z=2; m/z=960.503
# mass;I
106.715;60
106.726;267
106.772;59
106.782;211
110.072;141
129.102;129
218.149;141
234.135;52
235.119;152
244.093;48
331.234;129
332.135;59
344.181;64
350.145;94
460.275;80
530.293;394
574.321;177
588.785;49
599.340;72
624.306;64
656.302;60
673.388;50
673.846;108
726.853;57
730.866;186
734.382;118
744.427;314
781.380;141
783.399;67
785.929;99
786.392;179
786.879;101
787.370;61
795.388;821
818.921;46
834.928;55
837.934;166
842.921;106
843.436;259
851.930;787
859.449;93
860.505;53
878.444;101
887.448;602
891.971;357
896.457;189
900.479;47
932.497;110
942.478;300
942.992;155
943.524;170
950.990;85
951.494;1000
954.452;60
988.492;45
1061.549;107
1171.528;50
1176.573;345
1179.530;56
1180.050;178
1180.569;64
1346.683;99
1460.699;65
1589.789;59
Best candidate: HPDRKQAVEDAVNEIAK, very high, 98%
Modifications: none
Monoisotopic mass: 1918.9861 Da
Matched intensity: 68%
Cleavages seen: 12 of 16
Protein: Large ribosomal subunit protein uL5 (rplE, B2UQM3)
Residues: 45-61
Order not fixed by the main ion series: R4-V8
Peak labels: 110.072 imm(H) | 129.102 y1-H2O | 218.149 y2 | 235.119 b2 | 244.093 internal NE | 331.234 y3 | 332.135 b3-H2O | 350.145 b3 | 460.275 y4 | 574.321 y5 | 588.785 b10^2 | 624.306 b11^2 | 673.388 y6 | 673.846 b12^2 | 730.866 b13^2 | 744.427 y7 | 785.929 y14^2 | 786.392 b14-H2O^2 | 786.879 b14-NH3^2 | 795.388 b14^2 | 834.928 y15-NH3^2 | 842.921 b15-H2O^2 | 843.436 y15^2 | 851.930 b15^2 | 859.449 y8 | 878.444 b16-H2O^2 | 887.448 b16^2 | 891.971 y16^2 | 932.497 b8 | 951.494 precursor-H2O^2 | 988.492 y9 | 1061.549 b9 | 1176.573 b10 | 1346.683 b12

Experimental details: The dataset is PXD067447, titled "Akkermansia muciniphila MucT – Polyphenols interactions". Derived from Akkermansia muciniphila ATCC BAA-835. Sample conditions: strain: MucT (ATCC BAA-835); material: cells; medium: basal medium; treatment: vehicle control; time: 21 h. Proteolysis: trypsin. Recorded with HCD fragmentation (instrument: Orbitrap Exploris 480).